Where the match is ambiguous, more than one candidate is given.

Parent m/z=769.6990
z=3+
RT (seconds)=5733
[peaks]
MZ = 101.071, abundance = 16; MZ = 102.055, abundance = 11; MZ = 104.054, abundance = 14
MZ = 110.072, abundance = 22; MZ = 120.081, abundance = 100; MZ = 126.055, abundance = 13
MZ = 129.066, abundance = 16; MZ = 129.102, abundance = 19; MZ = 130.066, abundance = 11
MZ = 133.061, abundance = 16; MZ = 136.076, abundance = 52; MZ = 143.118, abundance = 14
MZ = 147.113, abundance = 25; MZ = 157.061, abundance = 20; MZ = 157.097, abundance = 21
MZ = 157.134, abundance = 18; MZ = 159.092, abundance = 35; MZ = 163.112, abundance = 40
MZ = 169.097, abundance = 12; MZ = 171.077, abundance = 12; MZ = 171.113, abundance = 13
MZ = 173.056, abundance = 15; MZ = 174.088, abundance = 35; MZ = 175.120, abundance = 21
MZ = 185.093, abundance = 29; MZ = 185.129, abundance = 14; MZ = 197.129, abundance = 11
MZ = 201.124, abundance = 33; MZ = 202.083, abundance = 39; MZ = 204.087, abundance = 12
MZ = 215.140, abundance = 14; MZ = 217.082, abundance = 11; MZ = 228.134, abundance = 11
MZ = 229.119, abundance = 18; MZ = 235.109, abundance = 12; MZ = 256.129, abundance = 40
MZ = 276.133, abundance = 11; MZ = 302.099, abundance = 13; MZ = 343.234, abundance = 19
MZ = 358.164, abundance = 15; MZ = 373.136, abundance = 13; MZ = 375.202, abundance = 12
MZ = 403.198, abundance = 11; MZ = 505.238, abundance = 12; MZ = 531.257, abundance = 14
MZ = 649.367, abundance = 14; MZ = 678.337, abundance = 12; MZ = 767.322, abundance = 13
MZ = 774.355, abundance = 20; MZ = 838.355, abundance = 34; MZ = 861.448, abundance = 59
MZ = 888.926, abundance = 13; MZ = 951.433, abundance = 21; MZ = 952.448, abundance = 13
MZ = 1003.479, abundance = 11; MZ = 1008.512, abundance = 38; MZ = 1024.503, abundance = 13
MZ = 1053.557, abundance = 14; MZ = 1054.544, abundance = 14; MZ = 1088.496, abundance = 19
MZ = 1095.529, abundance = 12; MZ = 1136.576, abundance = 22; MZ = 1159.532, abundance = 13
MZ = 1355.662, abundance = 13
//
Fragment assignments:
m/z 175.120: y1
m/z 767.322: y7
m/z 838.355: y8
m/z 951.433: y9
m/z 1088.496: y10
m/z 1159.532: y11
m/z 888.926: y16++
m/z 202.083: b2
m/z 774.355: y8-CH4SO
m/z 1024.503: y10-CH4SO
m/z 174.088: a2
m/z 358.164: internal DLE
m/z 102.055: immonium E
m/z 104.054: immonium M
m/z 110.072: immonium H
m/z 120.081: immonium F
Call: NSTDLEDIFIAHIAGM[Oxidation]DAMAR
ID confidence: tentative
Close rivals: NSTDLEDIFIAHIAGMDAM[Oxidation]AR [tentative]
Too few site-determining ions to place the modification firmly.

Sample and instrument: Digestion protease: trypsin. The fragmentation method was HCD.